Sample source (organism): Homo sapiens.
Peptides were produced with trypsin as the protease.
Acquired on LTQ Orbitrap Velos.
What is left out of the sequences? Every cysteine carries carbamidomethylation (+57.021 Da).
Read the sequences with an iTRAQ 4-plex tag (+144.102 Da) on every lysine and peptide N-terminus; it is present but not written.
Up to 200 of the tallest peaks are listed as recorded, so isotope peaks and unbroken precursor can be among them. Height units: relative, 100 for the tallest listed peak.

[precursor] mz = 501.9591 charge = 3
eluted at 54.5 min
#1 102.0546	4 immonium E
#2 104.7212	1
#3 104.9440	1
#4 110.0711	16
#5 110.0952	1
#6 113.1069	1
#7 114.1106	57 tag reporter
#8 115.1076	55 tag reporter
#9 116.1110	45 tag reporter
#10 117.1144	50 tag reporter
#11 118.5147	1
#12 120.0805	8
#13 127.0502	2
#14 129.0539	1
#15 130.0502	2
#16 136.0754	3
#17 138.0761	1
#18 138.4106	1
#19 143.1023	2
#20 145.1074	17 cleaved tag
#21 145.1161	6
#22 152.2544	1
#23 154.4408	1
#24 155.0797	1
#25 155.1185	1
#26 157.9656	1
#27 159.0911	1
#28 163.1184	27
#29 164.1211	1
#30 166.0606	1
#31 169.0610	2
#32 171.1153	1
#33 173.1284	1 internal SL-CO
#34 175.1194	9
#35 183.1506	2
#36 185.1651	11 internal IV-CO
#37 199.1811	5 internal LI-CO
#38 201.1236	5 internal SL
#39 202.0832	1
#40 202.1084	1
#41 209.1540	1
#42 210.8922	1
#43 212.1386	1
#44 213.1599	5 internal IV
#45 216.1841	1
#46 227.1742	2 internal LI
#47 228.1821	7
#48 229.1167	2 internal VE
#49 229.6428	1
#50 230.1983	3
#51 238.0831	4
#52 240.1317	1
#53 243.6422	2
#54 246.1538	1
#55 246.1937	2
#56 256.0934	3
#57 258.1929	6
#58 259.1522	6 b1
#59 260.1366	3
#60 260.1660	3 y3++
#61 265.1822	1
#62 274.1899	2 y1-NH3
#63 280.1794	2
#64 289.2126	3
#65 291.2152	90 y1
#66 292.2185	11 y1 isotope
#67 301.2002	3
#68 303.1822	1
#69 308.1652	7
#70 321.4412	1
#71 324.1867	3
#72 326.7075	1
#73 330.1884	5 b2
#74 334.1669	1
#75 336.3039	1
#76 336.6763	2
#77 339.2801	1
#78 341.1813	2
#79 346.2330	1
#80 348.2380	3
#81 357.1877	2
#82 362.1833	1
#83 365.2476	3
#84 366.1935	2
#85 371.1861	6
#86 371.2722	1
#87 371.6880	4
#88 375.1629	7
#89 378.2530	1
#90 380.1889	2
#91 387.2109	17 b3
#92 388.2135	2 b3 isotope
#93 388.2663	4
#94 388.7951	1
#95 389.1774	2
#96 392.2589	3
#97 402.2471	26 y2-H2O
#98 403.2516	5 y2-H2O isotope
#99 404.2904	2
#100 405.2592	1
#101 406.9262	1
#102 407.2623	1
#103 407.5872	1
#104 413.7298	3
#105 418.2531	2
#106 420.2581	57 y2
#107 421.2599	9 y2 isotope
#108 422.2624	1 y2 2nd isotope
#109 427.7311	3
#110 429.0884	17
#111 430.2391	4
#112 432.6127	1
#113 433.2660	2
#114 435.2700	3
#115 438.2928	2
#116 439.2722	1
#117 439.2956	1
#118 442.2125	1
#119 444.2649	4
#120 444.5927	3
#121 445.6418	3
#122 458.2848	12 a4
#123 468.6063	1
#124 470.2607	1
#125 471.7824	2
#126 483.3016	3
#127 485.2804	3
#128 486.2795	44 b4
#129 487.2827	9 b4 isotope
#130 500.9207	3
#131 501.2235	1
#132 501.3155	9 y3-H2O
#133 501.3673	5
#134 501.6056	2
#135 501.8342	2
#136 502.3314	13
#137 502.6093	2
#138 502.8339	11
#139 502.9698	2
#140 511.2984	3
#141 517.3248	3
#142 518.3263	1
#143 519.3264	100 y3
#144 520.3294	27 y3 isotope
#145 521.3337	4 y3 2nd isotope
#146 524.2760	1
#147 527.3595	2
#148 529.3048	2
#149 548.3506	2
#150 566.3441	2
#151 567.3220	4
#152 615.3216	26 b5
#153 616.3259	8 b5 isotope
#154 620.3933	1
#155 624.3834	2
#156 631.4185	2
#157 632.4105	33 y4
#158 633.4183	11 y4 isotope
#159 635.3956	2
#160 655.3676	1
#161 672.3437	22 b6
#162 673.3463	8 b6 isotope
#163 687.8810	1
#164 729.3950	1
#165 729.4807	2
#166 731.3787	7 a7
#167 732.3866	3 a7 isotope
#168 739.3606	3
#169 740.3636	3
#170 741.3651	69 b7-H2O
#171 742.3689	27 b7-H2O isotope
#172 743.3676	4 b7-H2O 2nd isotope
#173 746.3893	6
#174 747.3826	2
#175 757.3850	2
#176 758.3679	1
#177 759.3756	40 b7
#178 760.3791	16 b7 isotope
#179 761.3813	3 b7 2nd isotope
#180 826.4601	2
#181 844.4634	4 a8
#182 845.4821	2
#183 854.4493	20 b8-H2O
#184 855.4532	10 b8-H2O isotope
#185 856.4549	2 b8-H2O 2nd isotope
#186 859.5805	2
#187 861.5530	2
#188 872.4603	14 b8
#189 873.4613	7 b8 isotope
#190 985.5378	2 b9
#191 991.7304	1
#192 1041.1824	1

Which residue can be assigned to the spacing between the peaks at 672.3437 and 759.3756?
The match is serine (S): gap 87.0319, residue mass 87.0320.

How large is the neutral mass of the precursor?
1502.855 Da, from (m/z − 1.00728) × 3.

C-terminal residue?
K = lysine.

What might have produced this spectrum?
NAGVEGSLIVEK
Confidence: confident

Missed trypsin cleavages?
None present.

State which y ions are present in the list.
y1, y2, y3 and y4.